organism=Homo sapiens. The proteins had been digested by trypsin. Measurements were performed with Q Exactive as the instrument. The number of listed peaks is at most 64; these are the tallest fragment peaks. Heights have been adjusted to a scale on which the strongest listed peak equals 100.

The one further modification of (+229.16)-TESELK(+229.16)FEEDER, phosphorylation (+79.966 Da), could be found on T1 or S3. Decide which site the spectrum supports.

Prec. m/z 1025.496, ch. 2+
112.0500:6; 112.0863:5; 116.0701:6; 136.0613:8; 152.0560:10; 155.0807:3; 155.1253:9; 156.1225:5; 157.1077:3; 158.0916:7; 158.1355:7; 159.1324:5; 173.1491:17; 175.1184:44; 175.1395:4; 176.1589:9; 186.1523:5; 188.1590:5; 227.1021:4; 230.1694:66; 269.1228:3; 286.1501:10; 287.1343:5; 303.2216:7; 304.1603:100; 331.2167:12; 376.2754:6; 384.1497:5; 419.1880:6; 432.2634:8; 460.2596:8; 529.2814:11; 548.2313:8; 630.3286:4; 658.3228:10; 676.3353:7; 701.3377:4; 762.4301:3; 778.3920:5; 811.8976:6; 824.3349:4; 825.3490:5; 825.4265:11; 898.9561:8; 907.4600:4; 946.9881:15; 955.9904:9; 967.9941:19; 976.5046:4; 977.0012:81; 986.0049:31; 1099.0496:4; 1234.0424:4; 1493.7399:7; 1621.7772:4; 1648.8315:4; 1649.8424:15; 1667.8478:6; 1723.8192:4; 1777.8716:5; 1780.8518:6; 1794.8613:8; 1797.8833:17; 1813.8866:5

Modified at S3: (+229.16)-TES(+79.97)ELK(+229.16)FEEDER. Fits S3, not T1: b1 at 331.2167 and b2 at 460.2596.

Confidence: 0.99
Peak annotations:
112.0863,R-NH3 immonium
157.1077,y1-H2O
158.0916,y1-NH3
175.1184,y1
230.1694,tag ion
286.1501,y2-H2O
287.1343,y2-NH3
303.2216,a1
304.1603,y2
331.2167,b1
419.1880,y3
432.2634,a2
460.2596,b2
529.2814,b3-H3PO4
548.2313,y4
658.3228,b4-H3PO4
824.3349,y6
976.5046,prec-H3PO4^2+
1621.7772,y11-H3PO4
1648.8315,b10-H3PO4
1777.8716,b11-H3PO4